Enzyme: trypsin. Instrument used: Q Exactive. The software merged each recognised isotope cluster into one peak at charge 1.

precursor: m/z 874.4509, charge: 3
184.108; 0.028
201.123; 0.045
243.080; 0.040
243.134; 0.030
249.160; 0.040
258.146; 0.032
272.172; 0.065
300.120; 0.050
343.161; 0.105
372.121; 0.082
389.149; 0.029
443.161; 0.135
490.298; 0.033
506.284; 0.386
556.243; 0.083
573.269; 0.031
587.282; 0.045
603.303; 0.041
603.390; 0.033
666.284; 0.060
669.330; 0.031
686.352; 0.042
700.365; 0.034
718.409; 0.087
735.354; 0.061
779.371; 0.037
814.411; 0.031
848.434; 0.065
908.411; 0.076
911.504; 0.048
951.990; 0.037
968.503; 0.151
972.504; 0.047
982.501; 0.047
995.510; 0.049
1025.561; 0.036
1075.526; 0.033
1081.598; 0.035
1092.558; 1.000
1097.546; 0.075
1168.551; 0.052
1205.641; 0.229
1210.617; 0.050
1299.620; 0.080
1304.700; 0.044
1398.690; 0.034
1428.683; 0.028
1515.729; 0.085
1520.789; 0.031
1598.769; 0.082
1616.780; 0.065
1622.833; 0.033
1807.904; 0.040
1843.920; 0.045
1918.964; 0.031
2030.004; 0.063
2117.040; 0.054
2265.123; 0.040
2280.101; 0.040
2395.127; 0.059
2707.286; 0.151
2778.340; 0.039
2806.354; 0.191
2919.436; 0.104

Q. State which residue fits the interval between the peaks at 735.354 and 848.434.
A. The step is 113.080; leucine or isoleucine (L/I) has residue mass 113.084 and matches it.

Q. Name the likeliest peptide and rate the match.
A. QMEALLQSVTDTVLPFLNDPHPR
Estimated probability: 0.99
Other possibilities: none found

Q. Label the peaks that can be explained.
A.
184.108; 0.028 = unknown
201.123; 0.045 = internal-VT
243.080; 0.040 = b2-NH3
243.134; 0.030 = unknown
249.160; 0.040 = unknown
258.146; 0.032 = unknown
272.172; 0.065 = y2
300.120; 0.050 = unknown
343.161; 0.105 = internal-LND
372.121; 0.082 = b3-NH3
389.149; 0.029 = b3
443.161; 0.135 = b4-NH3
490.298; 0.033 = unknown
506.284; 0.386 = y4
556.243; 0.083 = b5-NH3
573.269; 0.031 = b5
587.282; 0.045 = internal-PFLND
603.303; 0.041 = y5-H2O
603.390; 0.033 = unknown
666.284; 0.060 = unknown
669.330; 0.031 = b6-NH3
686.352; 0.042 = b6
700.365; 0.034 = unknown
718.409; 0.087 = unknown
735.354; 0.061 = y6
779.371; 0.037 = unknown
814.411; 0.031 = b7
848.434; 0.065 = y7
908.411; 0.076 = unknown
911.504; 0.048 = unknown
951.990; 0.037 = unknown
968.503; 0.151 = y17(2+)
972.504; 0.047 = unknown
982.501; 0.047 = b9-H2O
995.510; 0.049 = y8
1025.561; 0.036 = unknown
1075.526; 0.033 = y9-NH3
1081.598; 0.035 = y19(2+)
1092.558; 1.000 = y9
1097.546; 0.075 = unknown
1168.551; 0.052 = unknown
1205.641; 0.229 = y10
1210.617; 0.050 = unknown
1299.620; 0.080 = b12-H2O
1304.700; 0.044 = y11
1398.690; 0.034 = b13-H2O
1428.683; 0.028 = unknown
1515.729; 0.085 = unknown
1520.789; 0.031 = y13
1598.769; 0.082 = unknown
1616.780; 0.065 = unknown
1622.833; 0.033 = unknown
1807.904; 0.040 = y16
1843.920; 0.045 = unknown
1918.964; 0.031 = y17-NH3
2030.004; 0.063 = unknown
2117.040; 0.054 = unknown
2265.123; 0.040 = unknown
2280.101; 0.040 = unknown
2395.127; 0.059 = unknown
2707.286; 0.151 = unknown
2778.340; 0.039 = unknown
2806.354; 0.191 = unknown
2919.436; 0.104 = unknown

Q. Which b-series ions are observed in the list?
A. b3, b5, b6 and b7.

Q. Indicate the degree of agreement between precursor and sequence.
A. From the calculated m/z, 874.4513, an error of -0.4 ppm follows.

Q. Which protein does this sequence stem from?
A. Importin-5 (NEMVEDRAFT_v1g235624, A7SKV7), residues 376 to 398.

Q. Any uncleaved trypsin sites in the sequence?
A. None were missed.